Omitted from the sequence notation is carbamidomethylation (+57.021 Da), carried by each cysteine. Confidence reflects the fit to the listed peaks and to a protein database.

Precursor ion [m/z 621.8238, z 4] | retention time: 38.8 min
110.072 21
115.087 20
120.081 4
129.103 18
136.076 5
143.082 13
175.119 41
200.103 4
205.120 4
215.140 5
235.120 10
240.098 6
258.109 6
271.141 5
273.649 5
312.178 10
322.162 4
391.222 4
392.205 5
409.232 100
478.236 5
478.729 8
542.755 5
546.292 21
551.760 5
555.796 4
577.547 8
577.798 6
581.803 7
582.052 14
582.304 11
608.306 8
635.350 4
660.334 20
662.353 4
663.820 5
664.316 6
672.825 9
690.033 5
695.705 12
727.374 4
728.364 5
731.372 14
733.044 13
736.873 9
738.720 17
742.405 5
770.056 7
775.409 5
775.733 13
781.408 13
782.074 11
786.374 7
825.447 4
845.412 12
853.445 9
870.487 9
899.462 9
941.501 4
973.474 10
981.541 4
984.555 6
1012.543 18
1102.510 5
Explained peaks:
y_1 175.119
y_2 312.178
y_3 409.232
y_3^2 205.120
y_4 546.292
y_4^2 273.649
y_5 660.334
y_6 731.372
y_7 845.412
y_8 973.474
y_9 1102.510
y_9^2 551.760
y_10^2 608.306
y_11^2 672.825
y_12^2 736.873
y_17^3 695.705
y_18^3 738.720
y_19^3 781.408
b_2 143.082
b_3 271.141
b_7 786.374
b_8 899.462
b_9 1012.543
b_11^2 635.350
y_3-H2O 391.222
y_3-NH3 392.205
y_8-NH3^2 478.729
y_9-H2O^2 542.755
y_11-H2O^2 663.820
y_11-NH3^2 664.316
y_12-NH3^2 728.364
a_2 115.087
a_9 984.555
internal-AQ 200.103
internal-HP 235.120
internal-QE-H2O 240.098
internal-QE 258.109
immonium H 110.072
Matches:
1. AAQETERLLKELEQNANHPHR [0.99]
Chemical formula: C104H170N36O35; Calculated mass: 2483.2629 Da; Error: +1.3 ppm; Species: Homo sapiens; Neutral mass: 2483.266 Da; Residues whose order the peaks leave open: T5-R7

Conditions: The sample material stems from Homo sapiens. The protease here was trypsin. Dissociation method: HCD.